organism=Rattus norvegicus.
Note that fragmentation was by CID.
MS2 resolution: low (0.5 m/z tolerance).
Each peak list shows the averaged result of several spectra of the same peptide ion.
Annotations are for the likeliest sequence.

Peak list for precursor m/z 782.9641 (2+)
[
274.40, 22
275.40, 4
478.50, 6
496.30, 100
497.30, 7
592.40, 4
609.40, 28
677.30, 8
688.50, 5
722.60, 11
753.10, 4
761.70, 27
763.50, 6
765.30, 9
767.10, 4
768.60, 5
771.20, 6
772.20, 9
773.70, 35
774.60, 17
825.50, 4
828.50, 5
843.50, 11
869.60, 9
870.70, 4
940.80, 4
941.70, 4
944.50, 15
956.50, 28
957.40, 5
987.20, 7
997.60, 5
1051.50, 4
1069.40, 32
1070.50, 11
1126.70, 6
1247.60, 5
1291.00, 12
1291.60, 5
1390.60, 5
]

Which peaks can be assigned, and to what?
496.30 [y4], 609.40 [y5 +L], 722.60 [y6 +L], 869.60 [y7 +F], 997.60 [y8 +Q], 1126.70 [y9 +E], 843.50 [b7], 956.50 [b8 +L], 1069.40 [b9 +L], 592.40 [y5-NH3], 825.50 [b7-H2O], 1051.50 [b9-H2O], 773.70 [precursor-H2O 2+], 497.30 [y4 iso1], 870.70 [y7 iso1], 957.40 [b8 iso1], 1070.50 [b9 iso1]

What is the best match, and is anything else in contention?
- VLLLEQFLLPHSR [very high]

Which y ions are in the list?
y4, y5, y6, y7, y8 and y9.

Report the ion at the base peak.
Peak m/z 496.30 -> y4: the last 4 residues (PHSR), charge 1+.

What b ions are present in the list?
b7, b8 and b9.